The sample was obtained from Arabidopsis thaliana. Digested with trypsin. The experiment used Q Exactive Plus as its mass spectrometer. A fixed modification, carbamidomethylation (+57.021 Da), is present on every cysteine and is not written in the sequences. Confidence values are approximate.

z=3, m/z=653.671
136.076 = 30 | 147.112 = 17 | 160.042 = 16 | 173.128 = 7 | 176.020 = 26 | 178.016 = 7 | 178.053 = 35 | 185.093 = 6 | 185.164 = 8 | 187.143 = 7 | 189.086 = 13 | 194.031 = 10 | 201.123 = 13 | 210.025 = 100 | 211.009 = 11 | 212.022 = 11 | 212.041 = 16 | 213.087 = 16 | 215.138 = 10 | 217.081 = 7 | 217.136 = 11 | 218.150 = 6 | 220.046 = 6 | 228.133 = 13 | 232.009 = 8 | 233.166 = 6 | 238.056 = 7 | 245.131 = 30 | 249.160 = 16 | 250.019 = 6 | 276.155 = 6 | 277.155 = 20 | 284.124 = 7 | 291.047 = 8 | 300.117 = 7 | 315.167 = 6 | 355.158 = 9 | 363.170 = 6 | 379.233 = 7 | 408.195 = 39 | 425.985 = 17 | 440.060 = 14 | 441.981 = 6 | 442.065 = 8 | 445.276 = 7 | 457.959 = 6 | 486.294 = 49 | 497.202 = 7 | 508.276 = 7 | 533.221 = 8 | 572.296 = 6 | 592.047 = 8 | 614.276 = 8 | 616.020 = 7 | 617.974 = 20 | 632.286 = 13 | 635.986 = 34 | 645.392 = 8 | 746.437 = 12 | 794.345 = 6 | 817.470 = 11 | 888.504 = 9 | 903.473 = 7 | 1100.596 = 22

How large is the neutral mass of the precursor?
A neutral mass of 1957.991 Da follows from (m/z − 1.00728) × 3.

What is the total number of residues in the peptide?
It has 20 residues.

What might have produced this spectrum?
DTTGSAVVQPDAATSIQVAK, probability 99%

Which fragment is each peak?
{"y1": 147.112, "a2": 189.086, "y2-17": 201.123, "b2": 217.081, "y2": 218.150, "b3-18": 300.117, "y4": 445.276, "b6": 533.221, "b7-18": 614.276, "b7": 632.286, "y6": 645.392, "y7": 746.437, "y8": 817.470, "y9": 888.504, "y11": 1100.596}

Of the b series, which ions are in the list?
b2, b6 and b7.